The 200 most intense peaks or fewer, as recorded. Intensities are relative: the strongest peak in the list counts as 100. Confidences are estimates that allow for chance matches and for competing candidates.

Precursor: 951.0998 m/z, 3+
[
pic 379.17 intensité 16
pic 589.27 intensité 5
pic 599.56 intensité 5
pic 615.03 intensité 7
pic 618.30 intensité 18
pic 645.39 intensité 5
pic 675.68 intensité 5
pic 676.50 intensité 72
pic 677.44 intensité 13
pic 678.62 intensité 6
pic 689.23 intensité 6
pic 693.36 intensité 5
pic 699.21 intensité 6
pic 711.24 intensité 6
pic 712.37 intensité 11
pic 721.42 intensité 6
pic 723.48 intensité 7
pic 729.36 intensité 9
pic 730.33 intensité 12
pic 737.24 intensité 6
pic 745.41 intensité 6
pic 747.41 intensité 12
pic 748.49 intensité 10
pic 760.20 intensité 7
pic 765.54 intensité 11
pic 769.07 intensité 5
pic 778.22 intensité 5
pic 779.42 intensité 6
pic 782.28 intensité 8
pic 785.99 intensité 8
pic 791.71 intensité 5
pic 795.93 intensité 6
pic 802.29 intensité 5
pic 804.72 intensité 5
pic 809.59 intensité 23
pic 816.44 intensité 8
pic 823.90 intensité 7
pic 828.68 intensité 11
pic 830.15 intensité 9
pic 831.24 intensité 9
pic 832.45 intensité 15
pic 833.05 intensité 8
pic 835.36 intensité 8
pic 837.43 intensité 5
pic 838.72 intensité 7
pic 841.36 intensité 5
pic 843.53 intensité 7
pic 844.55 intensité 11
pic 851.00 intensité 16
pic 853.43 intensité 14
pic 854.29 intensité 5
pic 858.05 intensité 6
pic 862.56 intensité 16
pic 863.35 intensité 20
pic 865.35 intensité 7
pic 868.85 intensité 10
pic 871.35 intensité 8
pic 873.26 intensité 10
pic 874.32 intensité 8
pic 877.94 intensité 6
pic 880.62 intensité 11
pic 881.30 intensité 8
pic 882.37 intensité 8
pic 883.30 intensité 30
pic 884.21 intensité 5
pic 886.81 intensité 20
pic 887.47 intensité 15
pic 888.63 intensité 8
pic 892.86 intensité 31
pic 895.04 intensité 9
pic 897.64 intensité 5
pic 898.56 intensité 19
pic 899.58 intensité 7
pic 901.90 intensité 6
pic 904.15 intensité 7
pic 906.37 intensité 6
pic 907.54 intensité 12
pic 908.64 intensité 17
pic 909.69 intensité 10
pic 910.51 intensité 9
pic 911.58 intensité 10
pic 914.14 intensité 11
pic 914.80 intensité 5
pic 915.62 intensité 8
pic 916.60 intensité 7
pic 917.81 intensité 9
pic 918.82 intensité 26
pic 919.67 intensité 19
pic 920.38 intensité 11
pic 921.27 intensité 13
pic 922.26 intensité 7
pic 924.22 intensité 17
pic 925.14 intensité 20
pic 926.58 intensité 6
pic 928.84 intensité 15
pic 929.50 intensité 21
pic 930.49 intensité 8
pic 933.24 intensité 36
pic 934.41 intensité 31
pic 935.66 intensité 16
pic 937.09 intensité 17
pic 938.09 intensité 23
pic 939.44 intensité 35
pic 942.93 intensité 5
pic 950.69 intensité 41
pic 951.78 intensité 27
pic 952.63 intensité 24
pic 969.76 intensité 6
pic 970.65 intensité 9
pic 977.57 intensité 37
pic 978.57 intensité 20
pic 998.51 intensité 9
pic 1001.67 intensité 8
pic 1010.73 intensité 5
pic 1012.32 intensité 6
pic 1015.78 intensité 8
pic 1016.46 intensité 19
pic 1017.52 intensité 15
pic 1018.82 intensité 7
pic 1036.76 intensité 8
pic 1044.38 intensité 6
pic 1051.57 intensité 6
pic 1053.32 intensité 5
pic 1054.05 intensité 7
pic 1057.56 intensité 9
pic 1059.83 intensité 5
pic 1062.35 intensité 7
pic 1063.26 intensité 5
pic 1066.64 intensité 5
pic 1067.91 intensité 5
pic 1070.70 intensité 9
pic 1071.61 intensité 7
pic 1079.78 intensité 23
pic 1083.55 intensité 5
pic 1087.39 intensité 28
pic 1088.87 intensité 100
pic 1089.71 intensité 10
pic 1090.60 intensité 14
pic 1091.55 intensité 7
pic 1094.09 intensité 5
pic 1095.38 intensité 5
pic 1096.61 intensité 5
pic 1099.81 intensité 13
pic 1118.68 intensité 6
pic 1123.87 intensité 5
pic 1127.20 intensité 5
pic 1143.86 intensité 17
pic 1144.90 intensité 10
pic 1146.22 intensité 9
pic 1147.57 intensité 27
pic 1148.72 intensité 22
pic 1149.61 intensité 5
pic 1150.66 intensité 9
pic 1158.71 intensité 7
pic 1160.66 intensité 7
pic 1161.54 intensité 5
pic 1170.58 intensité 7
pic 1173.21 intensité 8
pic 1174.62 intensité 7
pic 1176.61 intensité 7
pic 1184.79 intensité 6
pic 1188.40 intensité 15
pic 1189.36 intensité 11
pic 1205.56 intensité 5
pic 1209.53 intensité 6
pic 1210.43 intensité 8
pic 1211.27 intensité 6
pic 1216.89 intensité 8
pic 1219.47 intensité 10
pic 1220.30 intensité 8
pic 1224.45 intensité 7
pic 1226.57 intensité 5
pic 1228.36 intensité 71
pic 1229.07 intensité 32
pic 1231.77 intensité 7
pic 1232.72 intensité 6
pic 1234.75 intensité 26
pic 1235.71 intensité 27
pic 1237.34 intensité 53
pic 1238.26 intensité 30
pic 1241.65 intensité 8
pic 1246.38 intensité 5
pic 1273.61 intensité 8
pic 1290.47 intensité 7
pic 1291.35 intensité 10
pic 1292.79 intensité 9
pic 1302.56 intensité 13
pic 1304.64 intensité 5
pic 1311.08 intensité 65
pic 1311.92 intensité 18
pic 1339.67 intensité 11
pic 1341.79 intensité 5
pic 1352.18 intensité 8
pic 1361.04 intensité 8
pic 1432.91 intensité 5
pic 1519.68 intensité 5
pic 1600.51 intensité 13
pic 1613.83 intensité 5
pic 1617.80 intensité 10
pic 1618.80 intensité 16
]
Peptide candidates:
#1 SAPDASAESEAATTDGGVSGLDDAPTVFGR (0.90)
Modifications: none
Molecular formula: C117H183N33O50
Theoretical neutral mass: 2850.2792 Da
Bonds covered: 15 of 29
Protein's organism: Haloferax volcanii
Residues the ladder does not order: S1-E8, E10-A11, D15-V18, P25-V27, G29-R30
Fragment matches: y3 379.17 | y6 676.50 | y6 13C 677.44 | b8 729.36 | y7 747.41 | y16^2+ 782.28 | b18^2+ 809.59 | b9 816.44 | y17^2+ 832.45 | y8 862.56 | y18^2+ 883.30 | y19^2+ 918.82 | b21^2+ 938.09 | y9 977.57 | y9 13C 978.57 | b11-H2O 998.51 | b11 1016.46 | b11 13C 1017.52 | b12 1087.39 | b24^2+ 1088.87 | y10 1090.60 | y10 13C 1091.55 | y11 1147.57 | y11 13C 1148.72 | b27-H2O^2+ 1228.36 | y12 1234.75 | b27^2+ 1237.34 | b28^2+ 1311.08 | b18 1617.80

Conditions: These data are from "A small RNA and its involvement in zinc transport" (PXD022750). Origin (species): Haloferax volcanii. Sample conditions: strain: H66; genotype: wild type; material: cells; extract: cytosolic fraction; medium: Hv-Ca medium with uracil; time: exponential phase (OD650 0.6-0.74). The peptides result from digestion with trypsin. Spectra were recorded on LTQ Orbitrap Velos using CID fragmentation. Fragment tolerance: 0.5 m/z.